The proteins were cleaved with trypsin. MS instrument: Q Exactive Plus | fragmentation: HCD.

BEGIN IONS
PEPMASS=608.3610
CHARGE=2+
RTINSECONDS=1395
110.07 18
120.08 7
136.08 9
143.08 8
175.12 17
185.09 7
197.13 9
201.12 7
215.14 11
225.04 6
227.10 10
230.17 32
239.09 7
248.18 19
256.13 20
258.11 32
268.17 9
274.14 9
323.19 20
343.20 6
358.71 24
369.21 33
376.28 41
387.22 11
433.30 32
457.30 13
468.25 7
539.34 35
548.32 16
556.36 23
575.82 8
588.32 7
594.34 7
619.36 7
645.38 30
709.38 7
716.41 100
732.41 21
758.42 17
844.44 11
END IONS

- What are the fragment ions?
  376.28 (y1), 619.36 (y4), 716.41 (y5), 358.71 (y5++), 215.14 (b2), 387.22 (b4), 197.13 (b2-H2O), 268.17 (b3-H2O), 369.21 (b4-H2O), 256.13 (TAT-H2O internal), 274.14 (TAT internal), 230.17 (cleaved tag)

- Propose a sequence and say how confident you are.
  ITATLPGGEK[TMT6plex], secure, 99%